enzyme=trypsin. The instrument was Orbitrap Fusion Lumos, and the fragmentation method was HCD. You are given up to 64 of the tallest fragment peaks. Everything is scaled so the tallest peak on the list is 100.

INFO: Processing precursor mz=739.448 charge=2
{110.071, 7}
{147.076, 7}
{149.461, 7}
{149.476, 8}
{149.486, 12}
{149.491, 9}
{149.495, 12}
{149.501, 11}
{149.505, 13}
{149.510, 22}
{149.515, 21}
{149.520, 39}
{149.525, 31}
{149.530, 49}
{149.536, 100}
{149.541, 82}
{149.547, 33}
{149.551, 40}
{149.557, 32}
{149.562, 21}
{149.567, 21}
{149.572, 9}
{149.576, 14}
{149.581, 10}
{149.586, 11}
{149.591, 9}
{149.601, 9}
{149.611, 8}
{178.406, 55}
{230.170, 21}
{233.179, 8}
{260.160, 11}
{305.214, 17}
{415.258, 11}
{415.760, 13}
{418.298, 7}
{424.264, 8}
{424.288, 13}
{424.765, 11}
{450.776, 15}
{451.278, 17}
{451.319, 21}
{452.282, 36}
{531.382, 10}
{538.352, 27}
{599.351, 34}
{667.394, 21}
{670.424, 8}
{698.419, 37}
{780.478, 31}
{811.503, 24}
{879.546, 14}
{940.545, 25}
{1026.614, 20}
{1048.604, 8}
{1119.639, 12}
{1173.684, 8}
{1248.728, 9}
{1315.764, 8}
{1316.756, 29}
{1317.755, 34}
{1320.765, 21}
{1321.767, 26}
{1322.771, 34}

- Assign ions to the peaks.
  y1 at 451.32, y2 at 538.35, y3 at 667.39, y4 at 780.48, y5 at 879.55, y6 at 1026.61, b1 at 452.28, b2 at 599.35, b3 at 698.42, b4 at 811.50, b5 at 940.55, a1 at 424.29, a3 at 670.42, cleaved tag at 305.21

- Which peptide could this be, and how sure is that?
  (+304.21)-FFVLESK(+304.21), confident, 99%

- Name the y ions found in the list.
  y1, y2, y3, y4, y5 and y6.

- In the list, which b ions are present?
  b1, b2, b3, b4 and b5.

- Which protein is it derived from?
  Isoform 3 of Methenyltetrahydrofolate synthase domain-containing protein (MTHFSD, Q2M296-3), residues 75 to 81.

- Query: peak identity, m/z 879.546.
  Ion: y5. m/z: 879.546. Corresponds to the last 5 residues (VLESK), charge 1+.